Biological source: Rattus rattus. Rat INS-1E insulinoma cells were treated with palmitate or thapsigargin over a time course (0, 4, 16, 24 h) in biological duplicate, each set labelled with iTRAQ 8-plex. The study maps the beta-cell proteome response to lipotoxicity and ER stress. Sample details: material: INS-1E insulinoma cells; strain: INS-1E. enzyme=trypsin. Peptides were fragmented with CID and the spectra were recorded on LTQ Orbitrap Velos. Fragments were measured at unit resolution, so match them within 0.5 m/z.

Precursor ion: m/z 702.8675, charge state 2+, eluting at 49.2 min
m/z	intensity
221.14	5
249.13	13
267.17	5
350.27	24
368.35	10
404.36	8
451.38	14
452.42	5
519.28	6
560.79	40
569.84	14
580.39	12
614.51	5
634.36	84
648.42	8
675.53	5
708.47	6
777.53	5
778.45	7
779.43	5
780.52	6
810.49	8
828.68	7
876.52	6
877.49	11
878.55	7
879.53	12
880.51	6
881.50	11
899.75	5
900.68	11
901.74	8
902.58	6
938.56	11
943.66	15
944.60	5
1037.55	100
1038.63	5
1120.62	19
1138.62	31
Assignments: y2 +FT at 267.17, y3 +T at 368.35, b1 +(itraq8)-V at 404.36, b4 +YNE at 810.49, b5 +A at 881.50, b6 +G at 938.56, b7 +V at 1037.55, b8 +T at 1138.62, y2-H2O at 249.13, y3-H2O at 350.27, b8-H2O at 1120.62, b7 isotope at 1038.63
Putative peptide: (itraq8)-VYNEAGVTFT (0.99)
Mods: an iTRAQ 8-plex tag on the N-terminus
Chemical formula: C57[13C]7H97N14[15N]O20
Theoretical neutral mass: 1403.7239 Da
Explained intensity: 43%